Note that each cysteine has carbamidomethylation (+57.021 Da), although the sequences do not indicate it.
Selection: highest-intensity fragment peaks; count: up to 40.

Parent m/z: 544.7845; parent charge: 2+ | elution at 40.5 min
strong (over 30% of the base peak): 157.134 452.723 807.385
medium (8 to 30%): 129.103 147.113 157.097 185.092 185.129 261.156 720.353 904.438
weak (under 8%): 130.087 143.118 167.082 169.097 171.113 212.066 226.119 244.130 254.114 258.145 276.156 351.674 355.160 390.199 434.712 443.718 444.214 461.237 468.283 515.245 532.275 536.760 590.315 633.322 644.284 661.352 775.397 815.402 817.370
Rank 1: ALPSSTAAENK [near certain, 99%]
Modifications: none
Molecular formula: C45H77N13O18
Calculated mass: 1087.5510 Da
Bonds covered: 9 of 10
Neutral mass: 1087.554 Da
Order not shown by the fragments: A1-L2
Matched peaks:
y9^2 452.723
a2 157.134
y8 807.385
y9 904.438
y7 720.353
internal-PS 185.092
y1-18 129.103
internal-PS-28 157.097
y1 147.113
y2 261.156
b2 185.129
y6 633.322
y9-18^2 443.718
y4 461.237
y5 532.275
y4-17 444.214
y1-17 130.087
y5-17 515.245
y7-18^2 351.674
internal-PS-18 167.082
y3 390.199
y2-17 244.130

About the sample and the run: This sample is of Homo sapiens origin. Sample details: material: colorectal tissue, microdissected cells (FFPE); clinical group: cancer. MS2 fragmentation method: HCD.